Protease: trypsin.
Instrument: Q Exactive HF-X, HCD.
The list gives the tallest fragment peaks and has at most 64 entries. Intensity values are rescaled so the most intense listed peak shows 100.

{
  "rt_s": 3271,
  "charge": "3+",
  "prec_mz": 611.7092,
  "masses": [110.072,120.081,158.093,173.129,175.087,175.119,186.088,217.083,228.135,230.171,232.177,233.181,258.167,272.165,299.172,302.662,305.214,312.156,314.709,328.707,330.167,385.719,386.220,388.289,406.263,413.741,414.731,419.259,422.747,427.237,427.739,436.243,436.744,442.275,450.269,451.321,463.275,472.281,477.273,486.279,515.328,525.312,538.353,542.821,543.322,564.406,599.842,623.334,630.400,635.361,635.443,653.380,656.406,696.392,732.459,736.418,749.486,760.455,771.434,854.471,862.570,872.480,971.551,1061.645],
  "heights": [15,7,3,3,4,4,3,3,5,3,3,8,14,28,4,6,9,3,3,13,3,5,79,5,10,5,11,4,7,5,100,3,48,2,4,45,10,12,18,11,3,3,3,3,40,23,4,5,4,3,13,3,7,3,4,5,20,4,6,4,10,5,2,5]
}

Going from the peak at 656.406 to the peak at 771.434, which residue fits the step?
Here the gap is 115.028, a match for aspartate (D) with its residue mass of 115.027.

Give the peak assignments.
- y(1) +K[TMTpro], 451.321
- y(2) +L, 564.406
- y(3) +A, 635.443
- y(4) +N, 749.486
- y(5) +I, 862.570
- b(1) +[TMTpro]-T, 406.263
- b(2) +H, 543.322
- b(2)²⁺, 272.165
- b(3) +I, 656.406
- b(3)²⁺, 328.707
- b(4) +D, 771.434
- b(4)²⁺, 386.220
- b(5) +T, 872.480
- b(5)²⁺, 436.744
- b(6) +V, 971.551
- b(6)²⁺, 486.279
- b(7)²⁺ +I, 542.821
- b(8)²⁺ +N, 599.842
- b(9)²⁺ +A, 635.361
- y(4)-NH3, 732.459
- b(2)-H2O, 525.312
- b(5)-H2O, 854.471
- b(5)-H2O²⁺, 427.739
- b(6)-H2O²⁺, 477.273
- a(2), 515.328
- int. NA-CO, 158.093
- int. NA, 186.088
- int. DT, 217.083
- int. IN, 228.135
- int. INA, 299.172
- int. IDT-H2O, 312.156
- int. IDT, 330.167
- imm. H, 110.072
- intact tag, 305.214

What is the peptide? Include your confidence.
[TMTpro]-THIDTVINALK[TMTpro]
Posterior probability: 0.99